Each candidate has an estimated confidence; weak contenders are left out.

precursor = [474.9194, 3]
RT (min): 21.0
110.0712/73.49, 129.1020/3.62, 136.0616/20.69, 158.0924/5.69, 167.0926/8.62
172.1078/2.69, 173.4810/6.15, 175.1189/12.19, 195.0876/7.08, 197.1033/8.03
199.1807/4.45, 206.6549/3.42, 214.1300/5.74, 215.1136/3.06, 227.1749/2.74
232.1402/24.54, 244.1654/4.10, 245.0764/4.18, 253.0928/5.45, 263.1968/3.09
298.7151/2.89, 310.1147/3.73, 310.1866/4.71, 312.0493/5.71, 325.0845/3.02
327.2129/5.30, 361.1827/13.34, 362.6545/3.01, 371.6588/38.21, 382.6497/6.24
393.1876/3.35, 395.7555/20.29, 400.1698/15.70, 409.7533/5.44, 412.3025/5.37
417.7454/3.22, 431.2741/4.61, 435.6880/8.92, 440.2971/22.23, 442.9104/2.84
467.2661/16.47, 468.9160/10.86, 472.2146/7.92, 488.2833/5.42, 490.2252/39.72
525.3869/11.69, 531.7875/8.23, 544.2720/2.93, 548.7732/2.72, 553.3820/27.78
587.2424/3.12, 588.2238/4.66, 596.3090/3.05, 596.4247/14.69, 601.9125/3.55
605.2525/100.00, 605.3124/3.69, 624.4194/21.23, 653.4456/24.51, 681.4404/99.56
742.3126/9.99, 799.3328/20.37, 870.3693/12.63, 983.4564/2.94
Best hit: GRLLLAGHDEEGR
Estimated confidence: 0.99
PTMs: none
Precursor error: -0.8 ppm
Cleavages seen: 11 of 12
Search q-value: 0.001
Protein's organism: Alicyclobacillus acidoterrestris
Peak annotations: y1+ at 175.1189; y2+ at 232.1402; y3+ at 361.1827; y4+ at 490.2252; y5+ at 605.2525; y6+ at 742.3126; y6++ at 371.6588; y7+ at 799.3328; y7++ at 400.1698; y8+ at 870.3693; y8++ at 435.6880; y9+ at 983.4564; y10++ at 548.7732; y11++ at 605.3124; b2+ at 214.1300; b3+ at 327.2129; b4+ at 440.2971; b5+ at 553.3820; b6+ at 624.4194; b7+ at 681.4404; b8++ at 409.7533; b9++ at 467.2661; b10++ at 531.7875; b11++ at 596.3090; y1-NH3+ at 158.0924; y2-NH3+ at 215.1136; y4-H2O+ at 472.2146; y5-H2O+ at 587.2424; y5-NH3+ at 588.2238; y6-H2O++ at 362.6545; b2-NH3+ at 197.1033; b3-NH3+ at 310.1866; a4+ at 412.3025; a5+ at 525.3869; a6+ at 596.4247; a7+ at 653.4456; prec-H2O+++ at 468.9160; internal GH-CO at 167.0926; internal GH at 195.0876; internal LL-CO at 199.1807; internal LL at 227.1749; internal DE at 245.0764; internal HD at 253.0928; internal GHD at 310.1147; Imm-H at 110.0712

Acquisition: This sample is of Alicyclobacillus acidoterrestris origin. Recorded for this sample: material: cells; medium: AAM medium. Proteins were subjected to digestion with trypsin. The peptide ions were fragmented by HCD; the mass spectrometer was Q Exactive HF.